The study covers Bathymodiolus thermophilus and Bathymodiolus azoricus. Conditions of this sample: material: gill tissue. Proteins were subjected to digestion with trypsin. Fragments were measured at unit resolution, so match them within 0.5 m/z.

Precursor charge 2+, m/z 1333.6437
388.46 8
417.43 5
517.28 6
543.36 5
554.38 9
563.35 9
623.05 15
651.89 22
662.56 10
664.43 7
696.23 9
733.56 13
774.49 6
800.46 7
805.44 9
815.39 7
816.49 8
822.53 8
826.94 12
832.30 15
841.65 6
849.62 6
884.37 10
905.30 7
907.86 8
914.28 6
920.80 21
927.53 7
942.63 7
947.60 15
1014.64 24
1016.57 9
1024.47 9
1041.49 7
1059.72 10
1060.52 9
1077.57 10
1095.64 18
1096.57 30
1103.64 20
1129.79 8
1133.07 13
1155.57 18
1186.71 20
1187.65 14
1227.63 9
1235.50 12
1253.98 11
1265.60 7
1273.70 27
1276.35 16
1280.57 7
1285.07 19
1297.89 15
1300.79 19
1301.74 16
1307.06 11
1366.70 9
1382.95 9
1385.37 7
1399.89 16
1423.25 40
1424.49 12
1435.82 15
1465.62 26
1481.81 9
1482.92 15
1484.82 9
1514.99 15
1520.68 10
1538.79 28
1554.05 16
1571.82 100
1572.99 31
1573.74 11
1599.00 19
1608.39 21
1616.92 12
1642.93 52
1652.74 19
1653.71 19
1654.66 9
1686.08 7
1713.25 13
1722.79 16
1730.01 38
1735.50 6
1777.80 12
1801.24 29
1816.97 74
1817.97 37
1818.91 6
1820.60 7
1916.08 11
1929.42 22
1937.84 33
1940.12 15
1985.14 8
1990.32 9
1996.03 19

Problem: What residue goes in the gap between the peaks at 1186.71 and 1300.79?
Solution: Gap: 114.08 | Match: asparagine (N) | Residue mass: 114.04

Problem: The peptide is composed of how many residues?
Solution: The peptide is 28 residues long.

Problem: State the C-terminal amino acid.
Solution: K = lysine.

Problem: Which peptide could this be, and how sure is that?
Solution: AGDLSGYSVSSAGDVNGDGLDDLIIGAK
Probability: 99%

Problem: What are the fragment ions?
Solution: y4 = 388.46; b7 = 664.43; a9 = 822.53; y10 = 1014.64; b11 = 1024.47; b12-H2O = 1077.57; b12 = 1095.64; y11 = 1129.79; y24++ = 1155.57; y12 = 1186.71; y12 iso1 = 1187.65; y13 = 1300.79; y13 iso1 = 1301.74; b15 = 1366.70; y14 = 1399.89; b17-NH3 = 1520.68; y16 = 1571.82; y16 iso1 = 1572.99; y17 = 1642.93; b18 = 1652.74; b18 iso1 = 1653.71; y18 = 1730.01; y19 = 1816.97; y19 iso1 = 1817.97; y20 = 1916.08; b21 = 1937.84; y21-H2O = 1985.14